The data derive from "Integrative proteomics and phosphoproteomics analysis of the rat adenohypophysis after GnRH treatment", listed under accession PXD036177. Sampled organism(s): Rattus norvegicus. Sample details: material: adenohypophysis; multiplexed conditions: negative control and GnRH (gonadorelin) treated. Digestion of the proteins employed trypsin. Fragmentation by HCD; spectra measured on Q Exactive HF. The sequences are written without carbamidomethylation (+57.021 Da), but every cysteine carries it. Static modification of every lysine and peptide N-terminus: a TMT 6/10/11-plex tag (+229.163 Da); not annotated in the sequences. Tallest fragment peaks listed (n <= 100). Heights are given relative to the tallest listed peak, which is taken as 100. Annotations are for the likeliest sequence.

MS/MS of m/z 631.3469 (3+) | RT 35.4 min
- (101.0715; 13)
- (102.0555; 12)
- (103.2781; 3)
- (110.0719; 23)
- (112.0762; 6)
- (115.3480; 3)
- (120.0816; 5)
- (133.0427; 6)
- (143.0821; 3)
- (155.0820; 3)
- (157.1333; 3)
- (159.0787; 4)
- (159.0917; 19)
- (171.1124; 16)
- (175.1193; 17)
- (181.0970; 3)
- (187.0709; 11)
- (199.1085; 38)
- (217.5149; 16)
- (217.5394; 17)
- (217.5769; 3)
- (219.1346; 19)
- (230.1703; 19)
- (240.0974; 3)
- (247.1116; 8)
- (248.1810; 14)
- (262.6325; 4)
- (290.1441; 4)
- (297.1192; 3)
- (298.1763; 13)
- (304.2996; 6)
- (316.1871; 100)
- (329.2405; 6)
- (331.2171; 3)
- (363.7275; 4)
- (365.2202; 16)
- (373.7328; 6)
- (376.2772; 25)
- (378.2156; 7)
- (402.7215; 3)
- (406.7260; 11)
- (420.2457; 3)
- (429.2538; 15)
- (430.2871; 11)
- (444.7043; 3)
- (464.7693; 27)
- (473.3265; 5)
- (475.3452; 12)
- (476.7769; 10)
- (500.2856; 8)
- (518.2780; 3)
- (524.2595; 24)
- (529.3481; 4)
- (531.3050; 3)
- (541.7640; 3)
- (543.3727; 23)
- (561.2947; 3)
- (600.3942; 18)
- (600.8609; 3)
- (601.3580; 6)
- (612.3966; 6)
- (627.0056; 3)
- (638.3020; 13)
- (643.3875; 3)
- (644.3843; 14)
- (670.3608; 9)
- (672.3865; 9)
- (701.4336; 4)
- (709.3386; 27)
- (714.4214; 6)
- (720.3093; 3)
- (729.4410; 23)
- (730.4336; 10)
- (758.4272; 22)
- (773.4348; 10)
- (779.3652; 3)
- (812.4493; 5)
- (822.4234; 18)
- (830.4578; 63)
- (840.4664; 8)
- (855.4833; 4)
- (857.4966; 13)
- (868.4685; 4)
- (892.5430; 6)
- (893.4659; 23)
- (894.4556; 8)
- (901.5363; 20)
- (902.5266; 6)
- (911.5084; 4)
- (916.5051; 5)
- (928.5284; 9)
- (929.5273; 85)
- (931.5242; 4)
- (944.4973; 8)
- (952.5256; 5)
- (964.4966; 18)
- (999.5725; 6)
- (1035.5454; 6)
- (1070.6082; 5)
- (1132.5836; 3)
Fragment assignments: 709.3386 y6; 524.2595 y4; 893.4659 y8; 729.4410 b5; 110.0719 immonium H; 543.3727 b3; 230.1703 intact tag; 600.3942 b4; 822.4234 y7; 964.4966 y9; 175.1193 y1; 638.3020 y5; 857.4966 b6; 101.0715 immonium Q; 102.0555 immonium E; 430.2871 b2; 928.5284 b7; 840.4664 b6-NH3; 1035.5454 y10; 329.2405 b1; 999.5725 b8; 1070.6082 b9; 262.6325 y4++; 290.1441 y2; 911.5084 b7-NH3; 518.2780 y10++
Leading candidate: VTLGEQAAALANPHDR 99%
Modified residues: only the fixed ones; Molecular formula: C78[13C]4H135N24[15N]O26; Error: +3.9 ppm; Matched intensity: 30%; Bond coverage: 14 of 15; Order not shown by the fragments: P13-H14